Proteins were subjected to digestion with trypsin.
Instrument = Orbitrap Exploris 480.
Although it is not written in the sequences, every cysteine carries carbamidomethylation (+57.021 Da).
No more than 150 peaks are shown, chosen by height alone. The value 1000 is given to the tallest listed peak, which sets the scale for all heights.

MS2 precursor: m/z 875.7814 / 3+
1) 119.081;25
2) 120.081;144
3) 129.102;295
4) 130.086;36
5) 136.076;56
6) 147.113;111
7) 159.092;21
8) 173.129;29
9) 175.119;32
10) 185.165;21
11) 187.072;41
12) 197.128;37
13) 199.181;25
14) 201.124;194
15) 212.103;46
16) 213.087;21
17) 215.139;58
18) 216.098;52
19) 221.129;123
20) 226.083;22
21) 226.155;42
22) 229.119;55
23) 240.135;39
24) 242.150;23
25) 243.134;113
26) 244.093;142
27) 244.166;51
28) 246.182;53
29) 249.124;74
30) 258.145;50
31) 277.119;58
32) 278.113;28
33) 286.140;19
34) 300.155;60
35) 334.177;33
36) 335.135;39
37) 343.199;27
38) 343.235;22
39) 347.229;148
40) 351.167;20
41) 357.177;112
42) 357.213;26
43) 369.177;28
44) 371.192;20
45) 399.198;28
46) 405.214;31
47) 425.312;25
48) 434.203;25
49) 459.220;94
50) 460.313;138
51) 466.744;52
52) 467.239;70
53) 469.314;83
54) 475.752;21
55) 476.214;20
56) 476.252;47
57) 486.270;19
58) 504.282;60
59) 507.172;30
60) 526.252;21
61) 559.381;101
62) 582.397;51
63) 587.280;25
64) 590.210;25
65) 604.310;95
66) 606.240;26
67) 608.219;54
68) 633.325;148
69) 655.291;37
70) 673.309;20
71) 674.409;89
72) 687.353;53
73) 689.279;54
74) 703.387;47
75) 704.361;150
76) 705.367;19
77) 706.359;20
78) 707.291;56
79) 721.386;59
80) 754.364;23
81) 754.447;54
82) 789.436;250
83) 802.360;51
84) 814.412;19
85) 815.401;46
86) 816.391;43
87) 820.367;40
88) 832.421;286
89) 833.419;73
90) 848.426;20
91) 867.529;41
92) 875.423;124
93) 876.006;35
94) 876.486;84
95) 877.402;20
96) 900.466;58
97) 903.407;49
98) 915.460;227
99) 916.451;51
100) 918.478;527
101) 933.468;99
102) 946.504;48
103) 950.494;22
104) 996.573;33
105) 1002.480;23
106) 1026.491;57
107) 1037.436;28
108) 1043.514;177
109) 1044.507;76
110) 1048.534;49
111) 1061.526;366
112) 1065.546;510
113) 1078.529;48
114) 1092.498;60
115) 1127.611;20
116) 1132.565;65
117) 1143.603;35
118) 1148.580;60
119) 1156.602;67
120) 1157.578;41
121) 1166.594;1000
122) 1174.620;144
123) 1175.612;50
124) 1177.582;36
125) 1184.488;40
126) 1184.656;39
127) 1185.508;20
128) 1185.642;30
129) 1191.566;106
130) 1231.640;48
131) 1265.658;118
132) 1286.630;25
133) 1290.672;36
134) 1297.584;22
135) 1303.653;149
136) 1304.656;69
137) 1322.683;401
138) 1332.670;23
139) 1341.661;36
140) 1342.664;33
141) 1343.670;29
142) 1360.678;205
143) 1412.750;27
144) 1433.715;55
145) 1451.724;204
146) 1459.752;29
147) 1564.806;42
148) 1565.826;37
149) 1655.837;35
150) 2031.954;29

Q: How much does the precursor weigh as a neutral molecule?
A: 2624.322 Da, obtained as 3 × (m/z − 1.00728).

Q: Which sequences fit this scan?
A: {"DIKFEAQTQLEGVTFEDDVLTVK": "secure"}

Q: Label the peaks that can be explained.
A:
| m/z | ion |
|---|---|
| 120.081 | imm. F |
| 129.102 | y1-H2O |
| 130.086 | y1-NH3 |
| 147.113 | y1 |
| 187.072 | EG internal |
| 197.128 | LT-H2O internal |
| 201.124 | a2 |
| 215.139 | LT internal |
| 221.129 | TF-CO internal |
| 229.119 | b2 |
| 240.135 | GVT-H2O internal |
| 242.150 | QL internal |
| 243.134 | LE internal |
| 246.182 | y2 |
| 249.124 | TF internal |
| 258.145 | GVT internal |
| 277.119 | FE internal |
| 286.140 | EGV internal |
| 300.155 | LEG internal |
| 343.199 | TQL internal |
| 347.229 | y3 |
| 357.213 | b3 |
| 371.192 | QLE internal |
| 405.214 | KFE internal |
| 460.313 | y4 |
| 467.239 | b8^2+ |
| 476.214 | FEAQ internal |
| 476.252 | KFEA internal |
| 486.270 | b4-H2O |
| 504.282 | b4 |
| 507.172 | FEDD internal |
| 559.381 | y5 |
| 633.325 | b5 |
| 674.409 | y6 |
| 704.361 | b6 |
| 705.367 | b6 M+1 |
| 789.436 | y7 |
| 814.412 | b7-H2O |
| 815.401 | b7-NH3 |
| 832.421 | b7 |
| 833.419 | b7 M+1 |
| 900.466 | y8-H2O |
| 915.460 | b8-H2O |
| 918.478 | y8 |
| 933.468 | b8 |
| 1043.514 | b9-H2O |
| 1061.526 | b9 |
| 1065.546 | y9 |
| 1148.580 | y10-H2O |
| 1156.602 | b10-H2O |
| 1157.578 | b10-NH3 |
| 1166.594 | y10 |
| 1174.620 | b10 |
| 1265.658 | y11 |
| 1286.630 | b11-NH3 |
| 1303.653 | b11 |
| 1322.683 | y12 |
| 1360.678 | b12 |
| 1433.715 | y13-H2O |
| 1451.724 | y13 |
| 1459.752 | b13 |
| 1564.806 | y14 |
Looks chimeric with: YGLLLVEDNPYGELR, charge 2, m/z 875.95; its peaks: y1 175.119, b3 334.177, y7 848.426, y9 1092.498, y10 1191.566, y11 1304.656